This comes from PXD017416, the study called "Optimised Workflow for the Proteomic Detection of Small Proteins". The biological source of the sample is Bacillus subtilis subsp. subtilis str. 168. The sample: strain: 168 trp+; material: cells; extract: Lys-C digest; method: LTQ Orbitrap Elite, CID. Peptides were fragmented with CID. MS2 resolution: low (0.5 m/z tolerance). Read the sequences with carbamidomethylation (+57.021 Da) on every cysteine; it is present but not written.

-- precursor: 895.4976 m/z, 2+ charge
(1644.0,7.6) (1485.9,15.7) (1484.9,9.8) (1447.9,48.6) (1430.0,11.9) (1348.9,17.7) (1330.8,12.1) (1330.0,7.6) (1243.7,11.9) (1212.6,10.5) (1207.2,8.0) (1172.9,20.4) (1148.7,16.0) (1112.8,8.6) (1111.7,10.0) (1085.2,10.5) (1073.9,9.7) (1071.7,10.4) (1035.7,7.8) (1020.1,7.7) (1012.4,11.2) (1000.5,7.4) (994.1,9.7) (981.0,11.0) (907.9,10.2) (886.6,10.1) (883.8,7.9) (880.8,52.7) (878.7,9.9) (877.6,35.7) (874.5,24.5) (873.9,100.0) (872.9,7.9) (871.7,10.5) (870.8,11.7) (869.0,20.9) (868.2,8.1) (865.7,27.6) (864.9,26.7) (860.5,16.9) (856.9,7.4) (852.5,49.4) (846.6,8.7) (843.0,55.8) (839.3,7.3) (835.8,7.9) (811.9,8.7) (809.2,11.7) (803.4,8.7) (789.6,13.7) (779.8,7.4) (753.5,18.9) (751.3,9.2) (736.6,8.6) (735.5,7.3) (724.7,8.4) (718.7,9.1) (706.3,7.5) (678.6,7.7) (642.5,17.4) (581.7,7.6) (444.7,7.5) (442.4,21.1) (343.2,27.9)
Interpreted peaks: y3 343.2, y4 442.4, y6 642.5, b14(2+) 724.7, y7 789.6, precursor-H2O(2+) 886.6, y9 1073.9, b11 1148.7, y10 1172.9, b13-H2O 1330.8, b13 1348.9, b14 1447.9, b16 1644.0
Putative peptide: AAESGMAVK(+43.01)LFSIVPVK
Reliability: strong
Mods: carbamylation on K9
Calculated mass: 1788.9808 Da
Mass error: -0.1 ppm
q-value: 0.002
Protein: Succinate dehydrogenase flavoprotein subunit (sdhA, P08065)
Location: 22-38
Observed mass: 1788.981 Da